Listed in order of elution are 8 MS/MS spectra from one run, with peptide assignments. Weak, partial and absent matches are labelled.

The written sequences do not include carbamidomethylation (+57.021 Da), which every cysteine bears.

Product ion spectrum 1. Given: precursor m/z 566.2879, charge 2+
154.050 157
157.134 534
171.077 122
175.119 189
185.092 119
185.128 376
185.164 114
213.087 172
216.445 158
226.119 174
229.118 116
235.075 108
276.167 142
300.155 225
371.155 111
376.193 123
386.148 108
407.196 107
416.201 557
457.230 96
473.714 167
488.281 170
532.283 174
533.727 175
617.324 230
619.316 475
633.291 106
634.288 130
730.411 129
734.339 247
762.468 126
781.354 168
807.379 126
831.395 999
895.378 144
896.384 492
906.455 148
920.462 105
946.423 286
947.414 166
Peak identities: 175.119: y1, 276.167: y2, 457.230: y8-H2O++
Best match: SIQQDVQGTR [45%]; alternatively PQVTSEVDTR [20%]; alternatively anything else [35%]
The fragments do not clearly separate these candidates.
Another precursor seems to contribute: ALDPDSGVNSR/2 at m/z 565.78, with 185.128: b2, 300.155: b3, 376.193: y3, 532.283: y5, 619.316: y6, 734.339: y7, 831.395: y8, 946.423: y9

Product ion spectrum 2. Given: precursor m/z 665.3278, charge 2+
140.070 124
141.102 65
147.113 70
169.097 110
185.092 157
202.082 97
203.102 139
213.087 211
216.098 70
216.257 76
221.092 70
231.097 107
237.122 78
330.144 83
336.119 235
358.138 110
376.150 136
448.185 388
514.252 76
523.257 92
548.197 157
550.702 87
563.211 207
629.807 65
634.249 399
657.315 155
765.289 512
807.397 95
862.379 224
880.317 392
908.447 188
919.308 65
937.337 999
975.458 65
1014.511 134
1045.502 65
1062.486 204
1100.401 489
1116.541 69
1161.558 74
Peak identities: 141.102: a2, 147.113: y1, 169.097: b2, 629.807: y12++, 862.379: y8, 975.458: y9, 1062.486: y10, 1161.558: y11
Best match: APVSICGGENTPK [90%]
Monoisotopic mass: 1328.6395 Da | Share of listed intensity explained: 12% | Protein: RING-type E3 ubiquitin transferase (PJA1, Q0V7P2)

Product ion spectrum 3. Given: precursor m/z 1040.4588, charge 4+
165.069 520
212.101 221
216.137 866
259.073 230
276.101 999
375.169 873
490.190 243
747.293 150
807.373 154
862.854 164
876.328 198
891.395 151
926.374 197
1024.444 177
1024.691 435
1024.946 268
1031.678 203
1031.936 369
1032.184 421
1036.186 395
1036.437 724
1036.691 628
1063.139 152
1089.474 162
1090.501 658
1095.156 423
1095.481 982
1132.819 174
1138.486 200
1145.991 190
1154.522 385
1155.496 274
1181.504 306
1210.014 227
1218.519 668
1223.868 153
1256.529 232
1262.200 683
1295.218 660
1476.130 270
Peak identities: 212.101: b2-CH4SO, 216.137: y2-H2O, 259.073: b2-NH3, 276.101: b2, 375.169: b3, 490.190: b4, 747.293: b6, 807.373: y8, 876.328: b7, 891.395: y16++, 926.374: b15++, 1031.936: b17-H2O++, 1036.186: prec-NH3++++, 1036.437: prec-NH3++++ isotope, 1036.691: prec-NH3++++ 2nd isotope, 1089.474: b18++, 1090.501: y20++, 1095.156: y29+++, 1145.991: y21-NH3++, 1154.522: y21++, 1210.014: y22-NH3++, 1223.868: b31+++, 1262.200: y33+++, 1295.218: y34+++
Best match: M(+15.99)QVDQEEPHVEEQQQQTPAENRVESEEMETSQAGSK [90%]
Monoisotopic mass: 4157.8026 Da | Share of listed intensity explained: 65% | Protein: Heat shock 70 kDa protein 4 (HSPA4, E1BBY7)

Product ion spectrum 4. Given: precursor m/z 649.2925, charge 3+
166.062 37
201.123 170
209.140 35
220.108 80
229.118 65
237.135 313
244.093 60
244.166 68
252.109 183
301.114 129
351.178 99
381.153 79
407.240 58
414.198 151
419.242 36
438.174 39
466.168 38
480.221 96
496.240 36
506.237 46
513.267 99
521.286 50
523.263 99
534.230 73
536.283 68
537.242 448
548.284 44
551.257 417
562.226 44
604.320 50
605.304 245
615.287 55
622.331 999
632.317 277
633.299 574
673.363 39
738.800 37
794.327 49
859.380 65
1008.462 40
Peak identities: 201.123: a2, 229.118: b2, 244.166: y2, 738.800: y12++, 794.327: y13-NH3++, 859.380: y14++
Best match: DILQSCHTSEECELPK [90%]
Monoisotopic mass: 1944.8557 Da | Share of listed intensity explained: 8% | Protein: Multiple inositol polyphosphate phosphatase 1 (MINPP1, F1N1D8)

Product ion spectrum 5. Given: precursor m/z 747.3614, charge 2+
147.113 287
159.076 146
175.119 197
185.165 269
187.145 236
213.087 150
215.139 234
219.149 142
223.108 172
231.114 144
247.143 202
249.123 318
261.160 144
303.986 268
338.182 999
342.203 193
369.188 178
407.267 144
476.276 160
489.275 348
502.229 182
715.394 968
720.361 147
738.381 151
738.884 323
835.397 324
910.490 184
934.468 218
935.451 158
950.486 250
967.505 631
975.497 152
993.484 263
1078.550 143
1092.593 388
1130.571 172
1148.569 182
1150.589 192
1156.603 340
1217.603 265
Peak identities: 147.113: y1, 249.123: a2, 476.276: y4, 910.490: y8, 950.486: y9-NH3, 967.505: y9, 1130.571: y10, 1217.603: y11
Best match: EFSYGGTYLSLEK [99%]
Monoisotopic mass: 1492.7086 Da | Share of listed intensity explained: 21% | Protein: RING finger protein 17 (RNF17, E1BFJ4)

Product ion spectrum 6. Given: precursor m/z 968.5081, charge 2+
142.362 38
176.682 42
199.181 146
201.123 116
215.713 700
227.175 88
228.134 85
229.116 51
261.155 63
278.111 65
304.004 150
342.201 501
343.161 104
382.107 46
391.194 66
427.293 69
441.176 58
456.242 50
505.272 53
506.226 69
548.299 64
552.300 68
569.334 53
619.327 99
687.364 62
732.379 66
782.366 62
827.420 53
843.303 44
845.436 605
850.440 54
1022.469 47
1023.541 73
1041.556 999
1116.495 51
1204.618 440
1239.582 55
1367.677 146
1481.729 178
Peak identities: 199.181: a2, 201.123: SL internal, 227.175: b2, 228.134: IN internal, 229.116: ID internal, 261.155: y2, 278.111: NY internal, 342.201: b3, 343.161: DIN internal, 391.194: INY internal, 441.176: NYY internal, 456.242: IDIN internal, 506.226: DINY internal, 548.299: y5, 552.300: b5-NH3, 569.334: b5, 827.420: y8-H2O, 845.436: y8, 1023.541: y10-H2O, 1041.556: y10, 1204.618: y11, 1367.677: y12, 1481.729: y13
Best match: IIDINYYPVPEASLSNK [99%]
Monoisotopic mass: 1934.9989 Da | Share of listed intensity explained: 72% | Protein: Ribonucleoside-diphosphate reductase (RRM1, F1MSF1)

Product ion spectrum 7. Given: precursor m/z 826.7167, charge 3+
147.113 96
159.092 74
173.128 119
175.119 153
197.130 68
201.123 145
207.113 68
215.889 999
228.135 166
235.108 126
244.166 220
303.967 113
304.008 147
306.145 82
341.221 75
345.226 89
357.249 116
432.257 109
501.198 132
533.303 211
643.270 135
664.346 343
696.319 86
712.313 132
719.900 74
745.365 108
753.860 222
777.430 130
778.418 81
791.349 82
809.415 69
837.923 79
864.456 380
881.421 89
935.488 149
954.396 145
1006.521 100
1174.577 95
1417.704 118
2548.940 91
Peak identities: 175.119: y1, 306.145: b3, 345.226: y3, 432.257: y4, 533.303: y5, 664.346: y6, 696.319: y15-H2O++, 745.365: y16-NH3++, 753.860: y16++, 777.430: y7, 864.456: y8, 935.488: y9, 954.396: b8-H2O, 1006.521: y10
Best match: FASYCLTEPGSGSDAASLMTSAVR [90%]
Monoisotopic mass: 2477.1203 Da | Share of listed intensity explained: 38% | Protein: Isobutyryl-CoA dehydrogenase, mitochondrial (ACAD8, Q0NXR6)

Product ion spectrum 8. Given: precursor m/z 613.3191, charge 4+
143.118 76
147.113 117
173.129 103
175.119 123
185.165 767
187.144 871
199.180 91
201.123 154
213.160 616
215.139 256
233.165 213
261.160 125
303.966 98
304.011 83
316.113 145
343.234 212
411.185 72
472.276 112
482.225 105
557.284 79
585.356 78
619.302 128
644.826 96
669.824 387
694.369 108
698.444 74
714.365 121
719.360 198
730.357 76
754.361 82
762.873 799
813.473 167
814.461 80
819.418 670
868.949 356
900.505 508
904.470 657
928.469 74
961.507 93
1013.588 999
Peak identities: 173.129: LS-CO internal, 175.119: y1, 187.144: a2, 201.123: LS internal, 215.139: b2, 316.113: EDA internal, 619.302: y10++, 669.824: y11++, 694.369: y5, 714.365: b7, 719.360: y12++, 754.361: y13-NH3++, 762.873: y13++, 819.418: y14++, 868.949: y15++, 904.470: y16++
Best match: TIEDAIAVLSVTEEAVDRHPER [90%]
Monoisotopic mass: 2449.2449 Da | Share of listed intensity explained: 51% | Protein: Coiled-coil domain-containing protein 124 (CCDC124, Q2TBV6)
Another precursor seems to contribute: LVLSDLLEPVK/2 at m/z 613.37, with 147.113: y1, 213.160: b2, 343.234: y3, 472.276: y4, 585.356: y5, 698.444: y6, 813.473: y7, 900.505: y8, 1013.588: y9

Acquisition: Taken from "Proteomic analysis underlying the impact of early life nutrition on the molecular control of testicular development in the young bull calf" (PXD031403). The sample originates from Bos taurus. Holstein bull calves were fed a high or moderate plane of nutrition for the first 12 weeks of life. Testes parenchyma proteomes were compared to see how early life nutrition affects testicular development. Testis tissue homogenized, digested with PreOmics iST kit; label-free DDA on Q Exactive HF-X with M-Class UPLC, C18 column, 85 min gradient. Conditions of this sample: material: testes parenchyma. Protease for the digest: trypsin. The method of fragmentation was HCD.